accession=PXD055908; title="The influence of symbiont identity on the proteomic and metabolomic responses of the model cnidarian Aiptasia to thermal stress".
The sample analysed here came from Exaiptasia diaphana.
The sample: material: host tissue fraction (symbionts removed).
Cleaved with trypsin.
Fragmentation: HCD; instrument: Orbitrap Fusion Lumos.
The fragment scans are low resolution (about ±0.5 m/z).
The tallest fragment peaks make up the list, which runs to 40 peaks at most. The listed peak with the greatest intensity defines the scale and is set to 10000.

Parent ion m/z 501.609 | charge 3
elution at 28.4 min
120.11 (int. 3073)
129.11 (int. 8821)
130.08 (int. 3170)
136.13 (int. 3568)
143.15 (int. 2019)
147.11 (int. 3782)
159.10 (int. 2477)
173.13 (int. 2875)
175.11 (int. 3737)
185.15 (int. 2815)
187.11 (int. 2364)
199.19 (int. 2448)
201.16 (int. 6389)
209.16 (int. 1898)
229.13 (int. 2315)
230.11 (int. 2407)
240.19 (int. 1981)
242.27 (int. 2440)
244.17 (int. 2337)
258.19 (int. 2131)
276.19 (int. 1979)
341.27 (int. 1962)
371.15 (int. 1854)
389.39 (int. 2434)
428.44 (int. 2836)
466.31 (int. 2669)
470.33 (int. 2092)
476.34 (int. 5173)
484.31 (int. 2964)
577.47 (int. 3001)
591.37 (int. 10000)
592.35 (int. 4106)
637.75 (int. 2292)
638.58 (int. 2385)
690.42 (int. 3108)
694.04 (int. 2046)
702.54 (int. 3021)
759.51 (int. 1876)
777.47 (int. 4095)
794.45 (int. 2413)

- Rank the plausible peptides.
  VEKLQQSVDSLTR
Posterior probability: 0.99
Not ruled out: n/a

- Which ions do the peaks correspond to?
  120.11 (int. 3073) unknown
129.11 (int. 8821) unknown
130.08 (int. 3170) unknown
136.13 (int. 3568) unknown
143.15 (int. 2019) unknown
147.11 (int. 3782) unknown
159.10 (int. 2477) unknown
173.13 (int. 2875) unknown
175.11 (int. 3737) y1
185.15 (int. 2815) unknown
187.11 (int. 2364) unknown
199.19 (int. 2448) unknown
201.16 (int. 6389) a2
209.16 (int. 1898) unknown
229.13 (int. 2315) b2
230.11 (int. 2407) unknown
240.19 (int. 1981) unknown
242.27 (int. 2440) unknown
244.17 (int. 2337) unknown
258.19 (int. 2131) y2-H2O
276.19 (int. 1979) y2
341.27 (int. 1962) unknown
371.15 (int. 1854) unknown
389.39 (int. 2434) y3 or y7²⁺
428.44 (int. 2836) unknown
466.31 (int. 2669) unknown
470.33 (int. 2092) b4
476.34 (int. 5173) y4
484.31 (int. 2964) unknown
577.47 (int. 3001) unknown
591.37 (int. 10000) y5
592.35 (int. 4106) y5 M+1
637.75 (int. 2292) unknown
638.58 (int. 2385) unknown
690.42 (int. 3108) y6
694.04 (int. 2046) unknown
702.54 (int. 3021) y12²⁺
759.51 (int. 1876) unknown
777.47 (int. 4095) y7
794.45 (int. 2413) unknown

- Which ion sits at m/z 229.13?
  The peak at m/z 229.13 comes from b2, that is, the first 2 residues (VE), charge 1+.

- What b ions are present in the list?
  b2 and b4.